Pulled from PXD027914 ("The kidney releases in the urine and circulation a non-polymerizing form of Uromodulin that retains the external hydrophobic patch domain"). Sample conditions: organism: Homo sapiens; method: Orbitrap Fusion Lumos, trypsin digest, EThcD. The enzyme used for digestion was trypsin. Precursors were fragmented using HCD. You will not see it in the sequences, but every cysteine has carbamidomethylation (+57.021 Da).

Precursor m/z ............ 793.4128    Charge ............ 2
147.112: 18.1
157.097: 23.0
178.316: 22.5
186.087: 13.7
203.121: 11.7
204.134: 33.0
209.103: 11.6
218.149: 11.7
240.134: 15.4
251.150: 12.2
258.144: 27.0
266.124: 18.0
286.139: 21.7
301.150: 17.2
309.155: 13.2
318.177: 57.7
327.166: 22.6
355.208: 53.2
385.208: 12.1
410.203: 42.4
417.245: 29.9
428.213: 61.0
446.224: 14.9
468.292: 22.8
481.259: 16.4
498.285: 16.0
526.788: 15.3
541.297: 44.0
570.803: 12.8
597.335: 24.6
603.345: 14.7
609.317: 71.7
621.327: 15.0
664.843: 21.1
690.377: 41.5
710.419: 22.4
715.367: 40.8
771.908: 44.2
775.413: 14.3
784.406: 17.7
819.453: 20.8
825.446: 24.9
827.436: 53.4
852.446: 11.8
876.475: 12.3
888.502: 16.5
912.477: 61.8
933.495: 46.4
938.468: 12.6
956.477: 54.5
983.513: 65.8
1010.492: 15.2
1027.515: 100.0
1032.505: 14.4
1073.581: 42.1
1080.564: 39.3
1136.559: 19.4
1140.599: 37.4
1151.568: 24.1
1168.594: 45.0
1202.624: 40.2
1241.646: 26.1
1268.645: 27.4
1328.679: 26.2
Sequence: [Carbamyl]-LTSTLAEHSSVVNGK
Chance of being right: 0.90
Modifications: carbamylation on the N-terminus | Chemical formula: C66H112N20O25 | Mass error: +0.2 ppm | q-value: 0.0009 | Stretches of unproven order: S10-V11
Ion assignments: 147.112 = y1, 204.134 = y2, 318.177 = y3, 417.245 = y4, 603.345 = y6, 690.377 = y7, 827.436 = y8, 956.477 = y9, 1027.515 = y10, 1140.599 = y11, 570.803 = y11++, 1241.646 = y12, 621.327 = y12++, 1328.679 = y13, 664.843 = y13++, 715.367 = y14++, 157.097 = b1, 258.144 = b2, 446.224 = b4, 1268.645 = b12, 301.150 = y3-NH3, 938.468 = y9-H2O, 1010.492 = y10-NH3, 240.134 = b2-H2O, 327.166 = b3-H2O, 428.213 = b4-H2O, 541.297 = b5-H2O, 1151.568 = b11-H2O, 784.406 = parent-H2O++